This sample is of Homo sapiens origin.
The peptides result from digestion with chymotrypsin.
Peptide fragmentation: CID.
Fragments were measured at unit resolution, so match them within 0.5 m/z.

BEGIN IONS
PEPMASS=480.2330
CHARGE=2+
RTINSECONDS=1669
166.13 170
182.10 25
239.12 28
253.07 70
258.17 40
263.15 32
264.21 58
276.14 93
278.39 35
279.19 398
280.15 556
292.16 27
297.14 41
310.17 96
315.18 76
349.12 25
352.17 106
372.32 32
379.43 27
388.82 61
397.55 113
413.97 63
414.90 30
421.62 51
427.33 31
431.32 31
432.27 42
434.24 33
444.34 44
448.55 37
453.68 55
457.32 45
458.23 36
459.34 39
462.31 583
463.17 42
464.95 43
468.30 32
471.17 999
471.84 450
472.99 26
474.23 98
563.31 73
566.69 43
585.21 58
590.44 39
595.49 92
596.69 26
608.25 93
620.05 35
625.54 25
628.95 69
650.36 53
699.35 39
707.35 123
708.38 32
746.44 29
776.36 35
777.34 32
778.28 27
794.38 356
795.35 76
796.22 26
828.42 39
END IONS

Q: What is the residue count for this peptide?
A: 9 residues long.

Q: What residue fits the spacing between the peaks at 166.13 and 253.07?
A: With a residue mass of 87.03, serine (S) matches the gap of 86.94.

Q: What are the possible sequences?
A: THIPNSGSF, 0.99

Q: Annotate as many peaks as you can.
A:
y1: 166.13
b2: 239.12
y2: 253.07
y3-H2O: 292.16
y3: 310.17
b3: 352.17
b4-H2O: 431.32
precursor-H2O 2+: 471.17
b5: 563.31
y6: 608.25
b6: 650.36
b7: 707.35
b7 M+1: 708.38
b8-H2O: 776.36
b8: 794.38
b8 M+1: 795.35

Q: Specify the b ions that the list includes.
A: b2, b3, b5, b6, b7 and b8.

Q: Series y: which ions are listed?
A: y1, y2, y3 and y6.

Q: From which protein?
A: Sushi domain-containing protein 2 (SUSD2, Q9UGT4), residues 222 to 230.

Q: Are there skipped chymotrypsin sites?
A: Missed cleavages: none.